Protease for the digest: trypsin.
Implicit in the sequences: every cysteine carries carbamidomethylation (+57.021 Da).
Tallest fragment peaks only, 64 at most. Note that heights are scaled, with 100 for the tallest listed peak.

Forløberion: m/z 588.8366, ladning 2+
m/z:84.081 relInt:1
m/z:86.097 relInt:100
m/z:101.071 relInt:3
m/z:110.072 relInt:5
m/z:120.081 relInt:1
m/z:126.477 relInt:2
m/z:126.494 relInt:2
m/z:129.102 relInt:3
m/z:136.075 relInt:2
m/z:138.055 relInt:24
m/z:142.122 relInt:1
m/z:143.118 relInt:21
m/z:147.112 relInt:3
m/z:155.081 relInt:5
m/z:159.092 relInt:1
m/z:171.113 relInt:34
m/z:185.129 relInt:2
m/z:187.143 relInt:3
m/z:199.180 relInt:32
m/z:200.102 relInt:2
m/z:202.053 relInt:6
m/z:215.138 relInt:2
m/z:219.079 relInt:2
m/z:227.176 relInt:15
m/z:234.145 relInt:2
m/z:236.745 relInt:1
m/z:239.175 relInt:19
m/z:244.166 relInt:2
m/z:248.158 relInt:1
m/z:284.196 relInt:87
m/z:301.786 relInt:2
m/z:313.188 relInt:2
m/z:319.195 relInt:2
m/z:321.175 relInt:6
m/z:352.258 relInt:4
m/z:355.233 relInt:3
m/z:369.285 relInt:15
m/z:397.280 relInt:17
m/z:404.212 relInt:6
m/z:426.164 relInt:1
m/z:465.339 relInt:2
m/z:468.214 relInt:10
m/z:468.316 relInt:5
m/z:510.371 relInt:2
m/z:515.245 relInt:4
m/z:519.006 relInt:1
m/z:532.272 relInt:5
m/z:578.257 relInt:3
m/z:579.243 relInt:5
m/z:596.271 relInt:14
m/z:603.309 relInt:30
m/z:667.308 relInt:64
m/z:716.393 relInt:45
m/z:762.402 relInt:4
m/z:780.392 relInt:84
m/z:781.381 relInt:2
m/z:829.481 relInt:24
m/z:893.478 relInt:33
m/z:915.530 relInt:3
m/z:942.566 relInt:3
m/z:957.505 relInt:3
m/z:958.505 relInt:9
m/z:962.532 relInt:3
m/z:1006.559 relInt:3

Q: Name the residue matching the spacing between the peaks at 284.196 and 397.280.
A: A gap of 113.084 fits leucine or isoleucine (L/I), residue mass 113.084.

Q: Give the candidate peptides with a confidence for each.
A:
  GLLILAQM(ox)SSK: 0.99

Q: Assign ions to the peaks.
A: 147.11 is y1; 234.15 is y2; 321.18 is y3; 468.21 is y4; 596.27 is y5; 667.31 is y6; 780.39 is y7; 893.48 is y8; 1006.56 is y9; 171.11 is b2; 284.20 is b3; 397.28 is b4; 510.37 is b5; 129.10 is y1-H2O; 404.21 is y4-CH4SO; 532.27 is y5-CH4SO; 578.26 is y5-H2O; 579.24 is y5-NH3; 603.31 is y6-CH4SO; 716.39 is y7-CH4SO; 829.48 is y8-CH4SO; 942.57 is y9-CH4SO; 143.12 is a2; 369.29 is a4; 185.13 is internal LA; 199.18 is internal LL-CO; 200.10 is internal AQ; 227.18 is internal LL; 313.19 is internal LAQ; 84.08 is immonium K-NH3; 86.10 is immonium L/I; 101.07 is immonium Q

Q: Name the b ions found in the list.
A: b2, b3, b4 and b5.

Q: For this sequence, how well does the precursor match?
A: Theoretical m/z = 588.8365, thus error = +0.2 ppm.

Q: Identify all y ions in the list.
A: y1, y2, y3, y4, y5, y6, y7, y8 and y9.